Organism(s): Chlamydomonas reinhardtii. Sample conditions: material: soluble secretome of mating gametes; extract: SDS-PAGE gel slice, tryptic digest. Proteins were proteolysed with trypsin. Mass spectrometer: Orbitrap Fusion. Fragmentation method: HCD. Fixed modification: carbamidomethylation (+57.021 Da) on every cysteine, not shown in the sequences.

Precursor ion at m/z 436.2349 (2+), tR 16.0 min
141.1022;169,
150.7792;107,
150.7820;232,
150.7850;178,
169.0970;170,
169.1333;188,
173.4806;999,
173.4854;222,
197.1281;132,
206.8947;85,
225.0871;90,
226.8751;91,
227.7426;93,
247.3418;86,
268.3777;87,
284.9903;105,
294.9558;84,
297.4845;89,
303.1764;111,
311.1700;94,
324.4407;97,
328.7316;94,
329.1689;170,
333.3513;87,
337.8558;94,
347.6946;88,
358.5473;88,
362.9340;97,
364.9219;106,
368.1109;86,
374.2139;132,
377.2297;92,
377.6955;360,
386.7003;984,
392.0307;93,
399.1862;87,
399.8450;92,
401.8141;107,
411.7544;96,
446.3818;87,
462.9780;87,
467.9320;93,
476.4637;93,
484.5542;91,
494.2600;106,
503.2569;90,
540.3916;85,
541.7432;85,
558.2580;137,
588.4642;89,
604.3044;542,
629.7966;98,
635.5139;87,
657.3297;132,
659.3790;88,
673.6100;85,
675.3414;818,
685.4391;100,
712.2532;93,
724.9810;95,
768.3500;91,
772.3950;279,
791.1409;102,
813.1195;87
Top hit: VPATEAAGR
Probability correct: 0.99
Mods: none; Monoisotopic mass: 870.4559 Da; Backbone bonds with an ion: 6 of 8; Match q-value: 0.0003; Species: Chlamydomonas reinhardtii; Observed mass: 870.455 Da
Explained peaks: 169.1333 a2, 197.1281 b2, 303.1764 y3, 329.1689 y7-H2O²⁺, 374.2139 y4, 377.6955 y8-H2O²⁺, 386.7003 y8²⁺, 399.1862 internal-PATE, 503.2569 y5, 604.3044 y6, 657.3297 y7-H2O, 675.3414 y7, 772.3950 y8